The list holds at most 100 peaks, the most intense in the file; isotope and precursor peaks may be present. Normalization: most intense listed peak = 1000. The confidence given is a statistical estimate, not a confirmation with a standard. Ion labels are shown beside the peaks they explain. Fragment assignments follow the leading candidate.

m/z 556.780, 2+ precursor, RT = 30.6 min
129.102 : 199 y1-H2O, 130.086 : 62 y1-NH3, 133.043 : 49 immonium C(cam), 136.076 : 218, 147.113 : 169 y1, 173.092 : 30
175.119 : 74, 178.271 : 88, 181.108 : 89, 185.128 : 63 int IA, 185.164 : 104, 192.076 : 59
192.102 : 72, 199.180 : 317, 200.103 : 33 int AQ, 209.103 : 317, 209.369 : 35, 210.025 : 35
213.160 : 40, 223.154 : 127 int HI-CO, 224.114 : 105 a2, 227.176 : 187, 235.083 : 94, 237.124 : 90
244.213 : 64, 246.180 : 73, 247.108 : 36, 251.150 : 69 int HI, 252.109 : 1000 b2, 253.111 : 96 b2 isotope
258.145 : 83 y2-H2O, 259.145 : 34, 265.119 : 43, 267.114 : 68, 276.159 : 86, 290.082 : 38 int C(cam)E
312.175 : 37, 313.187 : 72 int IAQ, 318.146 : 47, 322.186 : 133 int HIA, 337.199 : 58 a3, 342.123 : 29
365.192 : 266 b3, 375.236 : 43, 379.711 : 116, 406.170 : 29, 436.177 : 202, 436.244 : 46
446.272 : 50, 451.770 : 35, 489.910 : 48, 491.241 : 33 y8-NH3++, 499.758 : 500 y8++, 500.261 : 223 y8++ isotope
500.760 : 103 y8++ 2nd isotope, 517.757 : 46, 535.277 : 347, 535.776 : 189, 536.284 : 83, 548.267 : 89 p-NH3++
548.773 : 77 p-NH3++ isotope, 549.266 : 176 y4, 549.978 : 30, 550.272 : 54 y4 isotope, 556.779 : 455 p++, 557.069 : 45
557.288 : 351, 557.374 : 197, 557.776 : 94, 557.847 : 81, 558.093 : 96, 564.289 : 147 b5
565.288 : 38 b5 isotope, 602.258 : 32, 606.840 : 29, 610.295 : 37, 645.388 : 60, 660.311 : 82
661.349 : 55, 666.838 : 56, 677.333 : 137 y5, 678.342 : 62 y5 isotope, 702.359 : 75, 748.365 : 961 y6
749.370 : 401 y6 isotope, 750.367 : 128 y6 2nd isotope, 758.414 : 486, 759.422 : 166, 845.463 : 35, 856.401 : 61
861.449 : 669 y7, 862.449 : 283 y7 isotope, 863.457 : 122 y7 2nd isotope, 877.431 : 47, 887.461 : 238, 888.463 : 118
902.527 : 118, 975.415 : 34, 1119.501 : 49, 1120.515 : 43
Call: (carb)-AHIAQLC(cam)EK
Chance of being right: 0.90
Mods: carbamylation on the N-terminus and carbamidomethylation on C7 | Molecular formula: C46H77N15O15S | Neutral mass: 1111.545 Da | Order taken from the database: L6-E8

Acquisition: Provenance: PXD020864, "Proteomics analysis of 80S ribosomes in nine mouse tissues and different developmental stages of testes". Sample organism: Mus musculus. The sample: material: kidney; time: adult; extract: 80S ribosome (monosome) proteins. The peptides come from proteins digested with trypsin. Peptides were fragmented with HCD and the spectra were recorded on Orbitrap Fusion Lumos.